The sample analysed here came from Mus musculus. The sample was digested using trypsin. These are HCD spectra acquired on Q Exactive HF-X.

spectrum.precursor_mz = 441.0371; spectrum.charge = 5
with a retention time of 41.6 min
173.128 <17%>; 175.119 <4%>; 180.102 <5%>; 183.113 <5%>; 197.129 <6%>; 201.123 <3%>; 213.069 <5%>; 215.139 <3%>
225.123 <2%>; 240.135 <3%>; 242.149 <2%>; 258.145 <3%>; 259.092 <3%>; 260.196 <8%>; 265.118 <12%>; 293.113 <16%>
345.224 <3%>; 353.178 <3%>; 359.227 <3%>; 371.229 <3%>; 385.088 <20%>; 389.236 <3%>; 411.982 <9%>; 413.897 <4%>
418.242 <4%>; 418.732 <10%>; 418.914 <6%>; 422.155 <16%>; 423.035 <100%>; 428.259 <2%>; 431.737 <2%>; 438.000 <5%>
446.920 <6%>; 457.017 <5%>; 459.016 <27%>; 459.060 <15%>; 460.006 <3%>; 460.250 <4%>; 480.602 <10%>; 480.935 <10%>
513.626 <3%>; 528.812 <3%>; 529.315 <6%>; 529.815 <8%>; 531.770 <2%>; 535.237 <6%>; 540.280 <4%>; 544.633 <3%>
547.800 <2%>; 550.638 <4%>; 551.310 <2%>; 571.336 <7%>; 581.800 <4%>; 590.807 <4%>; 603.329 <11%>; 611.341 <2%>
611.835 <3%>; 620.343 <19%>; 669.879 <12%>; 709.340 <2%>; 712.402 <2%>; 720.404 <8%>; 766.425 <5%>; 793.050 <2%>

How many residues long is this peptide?
The peptide has 19 residues.

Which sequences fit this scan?
1. YEELQVTVGRHGDSLKEIK (confidence 0.99)

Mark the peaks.
620.34 is y11^2; 293.11 is b2; 422.16 is b3; 669.88 is y12^2; 265.12 is a2; 480.94 is y13^3 iso1; 480.60 is y13^3; 720.40 is y13^2; 260.20 is y2; 535.24 is b4; 446.92 is y12^3; 413.90 is y11^3; 371.23 is y3-H2O; 611.84 is y11-NH3^2; 240.14 is internal TVG-H2O; 513.63 is y14^3; 359.23 is y6^2; 389.24 is y3; 258.15 is internal TVG; 611.34 is y11-H2O^2

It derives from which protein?
Keratin, type II cytoskeletal 2 epidermal (KRT2, P35908, Homo sapiens), residues 375 to 393.

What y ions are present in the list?
y2, y3, y6, y11, y12, y13 and y14.

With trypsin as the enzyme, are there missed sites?
Missed sites: 2, after R10 and K16.